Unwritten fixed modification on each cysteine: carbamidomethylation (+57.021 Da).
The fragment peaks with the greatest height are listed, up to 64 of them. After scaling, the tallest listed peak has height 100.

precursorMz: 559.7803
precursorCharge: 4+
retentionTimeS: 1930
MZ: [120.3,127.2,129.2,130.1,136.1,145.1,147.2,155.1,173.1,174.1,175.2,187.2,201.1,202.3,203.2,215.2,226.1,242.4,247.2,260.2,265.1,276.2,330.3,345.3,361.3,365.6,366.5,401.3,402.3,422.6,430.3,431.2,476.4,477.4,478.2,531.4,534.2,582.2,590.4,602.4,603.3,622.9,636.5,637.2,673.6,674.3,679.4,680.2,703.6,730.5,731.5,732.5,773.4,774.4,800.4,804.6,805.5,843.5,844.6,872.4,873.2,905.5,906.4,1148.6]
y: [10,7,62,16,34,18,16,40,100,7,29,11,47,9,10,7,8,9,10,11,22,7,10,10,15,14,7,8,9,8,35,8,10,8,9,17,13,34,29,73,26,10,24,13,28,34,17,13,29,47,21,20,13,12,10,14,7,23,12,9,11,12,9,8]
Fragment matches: 173.1 is a2 | 602.4 is y6 | 730.5 is y7 | 201.1 is b2 | 430.3 is y4 | 582.2 is y16^3 | 136.1 is Y immonium | 674.3 is y12^2 | 175.2 is y1 | 603.3 is y6 isotope | 843.5 is y8 | 731.5 is y7 isotope | 679.4 is y18^3 | 637.2 is b6 | 534.2 is y14^3 | 844.6 is y8 isotope | 187.2 is y3^2 | 800.4 is y14^2 | 330.3 is b3 | 872.4 is y16^2 or b8-NH3 | 422.6 is y8^2 or b11^3 | 431.2 is y4 isotope
Candidate: AEEYGSHDKTFQIKGDGVVR
P(correct): 0.99
Chemical formula: C97H150N28O33 | Monoisotopic mass: 2235.0920 Da | Backbone bonds with an ion: 11 of 19 | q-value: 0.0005 | Precursor neutral mass: 2235.092 Da

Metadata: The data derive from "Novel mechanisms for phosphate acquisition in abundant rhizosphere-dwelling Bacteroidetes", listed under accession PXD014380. Sample origin: Flavobacterium sp. 316. Experimental condition: strain: DSM2064 (UW101); treatment: phosphate replete; dose: 1.4 mM KH2PO4; medium: Minimal A medium with glucose. Digestion protease: trypsin. These spectra were measured on Orbitrap Fusion ETD. Fragments were measured at unit resolution, so match them within 0.5 m/z.